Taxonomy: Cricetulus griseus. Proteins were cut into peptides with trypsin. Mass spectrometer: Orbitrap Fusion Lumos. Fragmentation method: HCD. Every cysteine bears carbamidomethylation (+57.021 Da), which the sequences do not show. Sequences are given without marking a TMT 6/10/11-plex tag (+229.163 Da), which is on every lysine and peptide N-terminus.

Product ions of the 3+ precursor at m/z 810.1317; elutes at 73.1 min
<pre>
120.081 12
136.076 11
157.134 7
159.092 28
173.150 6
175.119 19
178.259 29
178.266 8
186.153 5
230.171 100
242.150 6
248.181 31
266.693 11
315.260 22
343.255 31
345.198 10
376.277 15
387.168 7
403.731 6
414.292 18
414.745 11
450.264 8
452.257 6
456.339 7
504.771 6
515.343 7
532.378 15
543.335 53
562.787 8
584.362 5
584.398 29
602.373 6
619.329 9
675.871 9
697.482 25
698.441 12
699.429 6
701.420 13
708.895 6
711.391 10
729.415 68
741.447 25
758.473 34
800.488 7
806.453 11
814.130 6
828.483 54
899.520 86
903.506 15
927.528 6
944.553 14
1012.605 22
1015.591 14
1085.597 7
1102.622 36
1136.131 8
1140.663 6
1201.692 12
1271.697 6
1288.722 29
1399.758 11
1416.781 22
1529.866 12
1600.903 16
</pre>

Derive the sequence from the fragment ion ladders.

Converting the precursor at m/z 810.1317 (3+) to neutral mass gives 2427.373 Da.

From a start of water plus a proton (19.018), the y ions read from the C-terminal end:
y1 175.119: +156.101 = R
y2 532.378: +357.259 = K(+229.16)
y4 758.473: +226.095 = a gap that fits E + P (order open)
y5 944.553: +186.080 = W
y6 1015.591: +71.038 = A
y7 1102.622: +87.031 = S
y8 1201.692: +99.070 = V
y9 1288.722: +87.030 = S
y10 1416.781: +128.059 = Q
y11 1529.866: +113.085 = L/I
y12 1600.903: +71.037 = A
What remains between the final y ion and the whole peptide (MH+)? 827.48 = an unread stretch

b ions, from the N-terminus, starting at a proton (1.007):
b1 343.255: +342.248 = L/I with the terminal +229.16
b2 414.292: +71.037 = A
b3 543.335: +129.043 = E
b4 729.415: +186.080 = W
b5 828.483: +99.068 = V
b6 899.520: +71.037 = A
b7 1012.605: +113.085 = L/I
b8 1140.663: +128.058 = Q

Combined: LAEWVALQSVSAW<226.095>KR. These steps give only the mass of each gap. L stands for leucine or isoleucine, which have the same mass.

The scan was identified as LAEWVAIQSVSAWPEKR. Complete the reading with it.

PE weighs 226.095, for the gap of 226.095.
Total: 2427.368 Da calculated, 2427.373 Da from the precursor.

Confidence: 0.99
Annotation: 159.092 [Imm-W]; 175.119 [y(1)]; 230.171 [whole tag]; 242.150 [internal-IQ]; 266.693 [y(2)++]; 315.260 [a(1)]; 343.255 [b(1)]; 387.168 [internal-AEW]; 414.292 [b(2)]; 515.343 [a(3)]; 532.378 [y(2)]; 543.335 [b(3)]; 584.362 [internal-PEK]; 701.420 [a(4)]; 708.895 [y(10)++]; 729.415 [b(4)]; 741.447 [y(4)-NH3]; 758.473 [y(4)]; 800.488 [a(5)]; 828.483 [b(5)]; 899.520 [b(6)]; 927.528 [y(5)-NH3]; 944.553 [y(5)]; 1012.605 [b(7)]; 1015.591 [y(6)]; 1085.597 [y(7)-NH3]; 1102.622 [y(7)]; 1140.663 [b(8)]; 1201.692 [y(8)]; 1271.697 [y(9)-NH3]; 1288.722 [y(9)]; 1399.758 [y(10)-NH3]; 1416.781 [y(10)]; 1529.866 [y(11)]; 1600.903 [y(12)]